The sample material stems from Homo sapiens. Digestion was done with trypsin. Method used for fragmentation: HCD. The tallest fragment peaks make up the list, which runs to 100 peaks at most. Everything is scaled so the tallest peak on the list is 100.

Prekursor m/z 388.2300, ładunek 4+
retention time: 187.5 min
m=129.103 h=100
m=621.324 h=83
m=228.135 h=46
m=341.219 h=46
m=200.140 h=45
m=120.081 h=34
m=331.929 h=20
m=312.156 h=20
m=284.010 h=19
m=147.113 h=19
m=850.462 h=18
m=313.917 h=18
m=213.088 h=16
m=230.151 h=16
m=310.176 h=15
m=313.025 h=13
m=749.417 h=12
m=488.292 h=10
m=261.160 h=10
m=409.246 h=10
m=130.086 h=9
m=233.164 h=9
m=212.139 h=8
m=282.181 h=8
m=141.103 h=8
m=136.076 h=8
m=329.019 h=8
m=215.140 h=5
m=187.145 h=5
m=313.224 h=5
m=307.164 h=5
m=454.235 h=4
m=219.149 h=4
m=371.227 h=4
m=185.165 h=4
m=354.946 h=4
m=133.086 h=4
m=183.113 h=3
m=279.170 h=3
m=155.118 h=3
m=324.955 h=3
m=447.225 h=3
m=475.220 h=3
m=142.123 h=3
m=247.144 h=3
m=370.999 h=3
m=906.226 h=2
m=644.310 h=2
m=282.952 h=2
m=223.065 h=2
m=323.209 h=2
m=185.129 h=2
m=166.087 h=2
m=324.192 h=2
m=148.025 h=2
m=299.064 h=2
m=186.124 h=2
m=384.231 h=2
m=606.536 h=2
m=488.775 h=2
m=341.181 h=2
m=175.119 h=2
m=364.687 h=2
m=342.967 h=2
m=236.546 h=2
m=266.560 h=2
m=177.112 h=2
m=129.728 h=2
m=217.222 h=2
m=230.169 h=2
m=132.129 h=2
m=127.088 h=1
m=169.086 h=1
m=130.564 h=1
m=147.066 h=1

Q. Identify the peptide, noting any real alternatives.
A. NILFVITKPDVYK
Conf.: 99%

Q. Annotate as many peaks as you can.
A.
129.103  y1-H2O
621.324  y5
228.135  b2
341.219  b3
200.140  a2
120.081  Imm-F
312.156  int(PDV)
147.113  y1
850.462  y7
213.088  int(PD)
230.151  int(TK)
310.176  y2
749.417  y6
488.292  b4
261.160  int(LF)
409.246  y3
130.086  y1-NH3
233.164  int(LF-CO)
212.139  int(TK-H2O)
136.076  Imm-Y
215.140  int(IT)
187.145  int(IT-CO)
313.224  a3
219.149  int(FV-CO)
475.220  int(PDVY)
247.144  int(FV)
323.209  b3-H2O
324.192  b3-NH3
341.181  int(KPD)